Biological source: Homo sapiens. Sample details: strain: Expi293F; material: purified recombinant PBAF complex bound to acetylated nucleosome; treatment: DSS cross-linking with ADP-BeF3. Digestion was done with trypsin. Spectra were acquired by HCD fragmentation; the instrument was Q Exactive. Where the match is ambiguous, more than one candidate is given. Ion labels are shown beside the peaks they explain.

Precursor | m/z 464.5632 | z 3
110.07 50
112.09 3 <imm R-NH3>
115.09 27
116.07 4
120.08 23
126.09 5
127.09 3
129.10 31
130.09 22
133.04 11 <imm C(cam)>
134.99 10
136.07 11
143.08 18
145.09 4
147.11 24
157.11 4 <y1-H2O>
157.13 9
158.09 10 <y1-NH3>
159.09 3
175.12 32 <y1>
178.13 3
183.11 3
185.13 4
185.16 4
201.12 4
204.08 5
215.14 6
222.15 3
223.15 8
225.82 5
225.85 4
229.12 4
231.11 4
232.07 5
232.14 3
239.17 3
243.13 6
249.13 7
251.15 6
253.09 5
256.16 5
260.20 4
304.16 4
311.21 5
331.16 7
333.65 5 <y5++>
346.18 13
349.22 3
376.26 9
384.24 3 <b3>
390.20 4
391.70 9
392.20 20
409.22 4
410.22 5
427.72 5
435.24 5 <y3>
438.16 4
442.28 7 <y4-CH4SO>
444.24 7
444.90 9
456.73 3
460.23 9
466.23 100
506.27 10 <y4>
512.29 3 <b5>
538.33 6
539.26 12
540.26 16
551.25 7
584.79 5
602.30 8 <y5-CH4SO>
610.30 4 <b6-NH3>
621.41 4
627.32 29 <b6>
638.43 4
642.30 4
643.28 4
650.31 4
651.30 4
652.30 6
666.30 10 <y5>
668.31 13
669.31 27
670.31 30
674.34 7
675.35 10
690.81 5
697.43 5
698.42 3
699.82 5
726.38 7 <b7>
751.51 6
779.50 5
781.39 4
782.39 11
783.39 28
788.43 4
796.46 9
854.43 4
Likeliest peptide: RNLAGDVC[Carbamidomethyl]AIM[Oxidation]R (very likely)
Elemental formula: C55H98N20O18S2; Mass error: -9.4 ppm; Intensity explained: 15%; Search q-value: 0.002; From protein: SWI/SNF complex subunit SMARCC2 (SMARCC2, Q8TAQ2); Protein positions: 488-499; Species: Homo sapiens; Residues the ladder does not order: R1-L3, A4-G5, I10-M11